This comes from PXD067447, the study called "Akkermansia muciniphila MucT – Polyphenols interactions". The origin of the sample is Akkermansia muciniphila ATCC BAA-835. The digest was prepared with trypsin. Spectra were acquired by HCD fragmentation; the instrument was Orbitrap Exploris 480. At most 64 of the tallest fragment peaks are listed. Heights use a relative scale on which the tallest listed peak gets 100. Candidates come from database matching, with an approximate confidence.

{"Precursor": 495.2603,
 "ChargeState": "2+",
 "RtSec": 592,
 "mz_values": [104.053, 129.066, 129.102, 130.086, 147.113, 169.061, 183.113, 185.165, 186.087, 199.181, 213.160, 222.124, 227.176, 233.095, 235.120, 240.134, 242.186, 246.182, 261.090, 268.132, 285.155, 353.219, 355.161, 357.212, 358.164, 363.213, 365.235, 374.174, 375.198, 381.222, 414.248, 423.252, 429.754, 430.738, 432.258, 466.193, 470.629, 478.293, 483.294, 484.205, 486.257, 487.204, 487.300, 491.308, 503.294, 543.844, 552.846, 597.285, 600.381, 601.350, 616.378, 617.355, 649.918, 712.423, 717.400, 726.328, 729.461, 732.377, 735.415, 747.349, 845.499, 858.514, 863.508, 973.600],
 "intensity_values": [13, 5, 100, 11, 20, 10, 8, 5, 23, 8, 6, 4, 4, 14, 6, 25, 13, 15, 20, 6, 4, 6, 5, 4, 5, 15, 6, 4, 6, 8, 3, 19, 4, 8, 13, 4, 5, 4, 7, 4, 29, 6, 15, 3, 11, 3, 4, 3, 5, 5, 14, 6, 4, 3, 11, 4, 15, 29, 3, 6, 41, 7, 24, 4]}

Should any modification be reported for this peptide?
No, none to report.

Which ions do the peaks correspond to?
| m/z | ion |
|---|---|
| 147.113 | y1 +K |
| 246.182 | y2 +V |
| 617.355 | y5 +ELE |
| 732.377 | y6 +D |
| 430.738 | y7^2 +K |
| 129.102 | y1-18 |
| 130.086 | y1-17 |
| 357.212 | y3-18 |
| 240.134 | b2-18 |
| 355.161 | b3-18 |
| 484.205 | b4-18 |
| 597.285 | b5-18 |
| 726.328 | b6-18 |
| 486.257 | precursor-18^2 |
| 487.204 | internal DELE |

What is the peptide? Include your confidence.
#1 EKDELEVK (confidence 99%)
Probably co-isolated: MEIIKNNK, 2+, precursor 495.28. Ions: b2 261.090, b3 374.174, y3 375.198, y4 503.294, y5 616.378, y6 729.461